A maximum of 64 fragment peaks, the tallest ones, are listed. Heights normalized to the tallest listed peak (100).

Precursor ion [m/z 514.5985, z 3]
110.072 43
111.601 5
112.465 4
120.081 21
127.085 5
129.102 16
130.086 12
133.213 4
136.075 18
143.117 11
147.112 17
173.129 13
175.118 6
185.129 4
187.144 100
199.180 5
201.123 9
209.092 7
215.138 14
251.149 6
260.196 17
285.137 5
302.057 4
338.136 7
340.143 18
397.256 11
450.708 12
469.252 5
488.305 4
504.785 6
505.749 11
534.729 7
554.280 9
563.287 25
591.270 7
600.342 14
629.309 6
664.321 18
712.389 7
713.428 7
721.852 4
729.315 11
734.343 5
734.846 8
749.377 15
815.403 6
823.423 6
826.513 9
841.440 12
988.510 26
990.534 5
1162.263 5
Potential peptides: {"TLAMHFESLDHLK": "99%"}
PTMs: none
Monoisotopic mass: 1540.7708 Da
Precursor error: +1.9 ppm
Bonds covered: 8 of 12
Source protein: DNA ligase (ligA, A0ABN3Z7M8)
Neutral mass: 1540.774 Da
Annotated peaks: 110.072 immonium H; 120.081 immonium F; 129.102 y1-H2O; 130.086 y1-NH3; 147.112 y1; 173.129 int. SL-CO; 185.129 int. LA; 187.144 a2; 201.123 int. SL; 215.138 b2; 251.149 int. HL; 260.196 y2; 340.143 int. AMH; 397.256 y3; 554.280 b5; 563.287 y9++; 664.321 y11++; 712.389 y6; 823.423 y7-H2O; 841.440 y7; 988.510 y8

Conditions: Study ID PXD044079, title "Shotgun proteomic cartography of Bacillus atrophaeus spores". Sample source (organism): Bacillus atrophaeus ATCC 9372. Sample conditions: strain: ATCC 9372; material: spores; extract: SDS-PAGE single band, trypsin digest. Proteins were proteolysed with trypsin. Recorded on Q Exactive HF.